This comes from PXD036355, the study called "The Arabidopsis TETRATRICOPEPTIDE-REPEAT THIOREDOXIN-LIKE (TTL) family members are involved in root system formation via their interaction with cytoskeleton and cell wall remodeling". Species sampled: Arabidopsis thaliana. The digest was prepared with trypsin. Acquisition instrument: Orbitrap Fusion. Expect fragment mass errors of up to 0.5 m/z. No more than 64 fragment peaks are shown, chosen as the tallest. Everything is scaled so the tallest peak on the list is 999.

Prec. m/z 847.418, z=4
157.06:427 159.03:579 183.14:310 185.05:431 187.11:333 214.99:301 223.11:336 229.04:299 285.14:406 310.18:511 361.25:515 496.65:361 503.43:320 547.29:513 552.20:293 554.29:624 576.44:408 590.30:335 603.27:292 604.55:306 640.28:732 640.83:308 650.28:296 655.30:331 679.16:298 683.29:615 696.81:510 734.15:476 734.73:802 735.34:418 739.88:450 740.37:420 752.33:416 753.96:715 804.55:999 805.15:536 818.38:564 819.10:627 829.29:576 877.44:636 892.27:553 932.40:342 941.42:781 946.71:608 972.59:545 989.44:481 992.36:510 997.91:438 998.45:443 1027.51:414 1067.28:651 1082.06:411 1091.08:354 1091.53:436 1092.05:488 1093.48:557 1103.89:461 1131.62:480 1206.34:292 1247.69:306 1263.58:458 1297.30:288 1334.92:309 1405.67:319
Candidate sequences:
1. DPNEKRDH(+57.02)MVLLEFVTAAGITHGMDELYK (confidence 0.20)
2. DPNEK(+57.02)RDHMVLLEFVTAAGITHGMDELYK (confidence 0.20)
3. DPNEKRDHM(+57.02)VLLEFVTAAGITHGMDELYK (confidence 0.10)
4. DPNE(+57.02)KRDHMVLLEFVTAAGITHGMDELYK (confidence 0.05)
Observed mass: 3385.643 Da
Fragment ions under the best match: 185.05 -> a2, 229.04 -> b4²⁺, 310.18 -> y2, 552.20 -> y4, 640.28 -> b10²⁺, 650.28 -> y5-NH3, 679.16 -> b17-H2O³⁺, 696.81 -> b11²⁺, 740.37 -> b6, 753.96 -> y14²⁺, 941.42 -> y17²⁺ or b15²⁺, 992.36 -> y8, 998.45 -> y18²⁺, 1091.08 -> b19²⁺, 1093.48 -> y9, 1103.89 -> y20²⁺, 1206.34 -> y10, 1263.58 -> y11, 1405.67 -> y13